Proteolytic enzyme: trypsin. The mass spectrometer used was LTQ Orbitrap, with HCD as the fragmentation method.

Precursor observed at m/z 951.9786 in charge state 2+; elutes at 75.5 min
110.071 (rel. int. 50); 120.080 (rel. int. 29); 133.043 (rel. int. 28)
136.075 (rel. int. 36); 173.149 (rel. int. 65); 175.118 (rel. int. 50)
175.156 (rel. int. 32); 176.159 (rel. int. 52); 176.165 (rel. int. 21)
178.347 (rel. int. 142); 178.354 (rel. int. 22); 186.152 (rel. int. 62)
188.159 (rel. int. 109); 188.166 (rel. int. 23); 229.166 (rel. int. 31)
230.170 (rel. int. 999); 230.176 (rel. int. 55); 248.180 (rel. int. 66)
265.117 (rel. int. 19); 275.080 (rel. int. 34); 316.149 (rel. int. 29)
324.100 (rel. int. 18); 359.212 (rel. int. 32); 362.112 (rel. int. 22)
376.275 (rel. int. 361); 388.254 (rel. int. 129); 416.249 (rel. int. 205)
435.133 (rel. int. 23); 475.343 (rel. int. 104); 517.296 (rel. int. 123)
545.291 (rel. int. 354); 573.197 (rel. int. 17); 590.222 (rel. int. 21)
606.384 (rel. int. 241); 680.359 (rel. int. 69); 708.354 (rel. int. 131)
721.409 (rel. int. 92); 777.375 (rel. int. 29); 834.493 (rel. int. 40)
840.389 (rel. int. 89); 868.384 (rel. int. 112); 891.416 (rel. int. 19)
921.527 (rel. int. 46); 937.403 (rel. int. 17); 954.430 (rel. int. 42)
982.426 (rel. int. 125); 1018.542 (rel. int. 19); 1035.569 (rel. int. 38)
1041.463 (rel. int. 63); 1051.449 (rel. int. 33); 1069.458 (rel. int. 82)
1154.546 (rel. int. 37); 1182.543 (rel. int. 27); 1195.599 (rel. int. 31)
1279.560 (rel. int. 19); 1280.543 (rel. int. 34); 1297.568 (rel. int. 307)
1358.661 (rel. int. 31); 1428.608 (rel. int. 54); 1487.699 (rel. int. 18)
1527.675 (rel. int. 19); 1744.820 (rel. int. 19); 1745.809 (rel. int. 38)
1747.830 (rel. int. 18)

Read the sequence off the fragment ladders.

The 2+ precursor at m/z 951.9786 corresponds to a neutral mass of 1901.943 Da.

We read the y series from the C-terminus, starting from water plus a proton (19.018):
y1 376.275: +357.257 = K(+229.16)
y2 475.343: +99.068 = V
y3 606.384: +131.041 = M
y4 721.409: +115.025 = D
y5 834.493: +113.084 = L/I
y6 921.527: +87.034 = S
y7 1035.569: +114.042 = N
y8 1195.599: +160.030 = C(+57.02)
y9 1358.661: +163.062 = Y
y10 1487.699: +129.038 = E
End of the y ladder to MH+: 415.25 = W with the terminal +229.16

Series: b; read from: N-terminus; start: a proton (1.007):
b1 416.249: +415.242 = W with the terminal +229.16
b2 545.291: +129.042 = E
b3 708.354: +163.063 = Y
b4 868.384: +160.030 = C(+57.02)
b5 982.426: +114.042 = N
b6 1069.458: +87.032 = S
b7 1182.543: +113.085 = L/I
b8 1297.568: +115.025 = D
b9 1428.608: +131.040 = M
b10 1527.675: +99.067 = V
Remaining mass between the last b ion and MH+ - H2O: 357.26 = K(+229.16)

Matched to (+229.16)-WEYC(+57.02)NSLDMVK(+229.16), 1901.942 Da calc. The mass differences alone cannot distinguish L from I.

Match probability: 99%
Annotation:
Imm-C(cam): 133.043
Imm-Y: 136.075
tag ion: 230.170
internal C(+57.02)N: 275.080
internal SLD: 316.149
internal YC(+57.02): 324.100
internal C(+57.02)NS: 362.112
y1: 376.275
a1: 388.254
b1: 416.249
y2: 475.343
a2: 517.296
b2: 545.291
y3: 606.384
a3: 680.359
b3: 708.354
y4: 721.409
y5: 834.493
a4: 840.389
b4: 868.384
y6: 921.527
a5: 954.430
b5: 982.426
y7-NH3: 1018.542
y7: 1035.569
a6: 1041.463
b6-H2O: 1051.449
b6: 1069.458
a7: 1154.546
b7: 1182.543
y8: 1195.599
b8-H2O: 1279.560
b8-NH3: 1280.543
b8: 1297.568
y9: 1358.661
b9: 1428.608
y10: 1487.699
b10: 1527.675